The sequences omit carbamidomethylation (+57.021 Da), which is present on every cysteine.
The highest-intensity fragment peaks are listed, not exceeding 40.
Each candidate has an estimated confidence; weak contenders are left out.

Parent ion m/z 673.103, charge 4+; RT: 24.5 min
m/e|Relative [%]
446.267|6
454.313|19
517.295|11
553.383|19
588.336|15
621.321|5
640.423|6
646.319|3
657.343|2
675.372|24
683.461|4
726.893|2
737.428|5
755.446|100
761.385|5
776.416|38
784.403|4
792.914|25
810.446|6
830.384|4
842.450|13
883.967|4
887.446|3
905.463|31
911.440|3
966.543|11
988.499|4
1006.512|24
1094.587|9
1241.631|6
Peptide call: RLLAVSDPNQM[Oxidation]KTNVTETSAADLAK
Est. probability: 99%
Not ruled out: none found
Modifications: oxidation on M11; Molecular formula: C112H193N33O41S; Monoisotopic mass: 2688.3752 Da; Share of listed intensity explained: 94%; Backbone bonds with an ion: 15 of 24; Measured neutral mass: 2688.383 Da
Peak identities: 446.27 y(4); 517.30 y(5); 588.34 y(6); 675.37 y(7); 776.42 y(8); 905.46 y(9); 1006.51 y(10); 454.31 b(4); 553.38 b(5); 640.42 b(6); 755.45 b(7); 966.54 b(9); 1094.59 b(10); 1241.63 b(11); 621.32 b(11)++; 792.91 b(14)++; 842.45 b(15)++; 887.45 y(9)-H2O; 988.50 y(10)-H2O; 737.43 b(7)-H2O; 726.89 b(13)-H2O++; 784.40 b(14)-NH3++; 883.97 b(16)-H2O++

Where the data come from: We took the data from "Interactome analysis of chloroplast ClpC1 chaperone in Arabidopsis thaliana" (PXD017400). The analysed material came from Arabidopsis thaliana. Sample details: material: rosette leaf, StrepTactin affinity eluate. The proteins had been digested by trypsin. Note that the instrument was Q Exactive.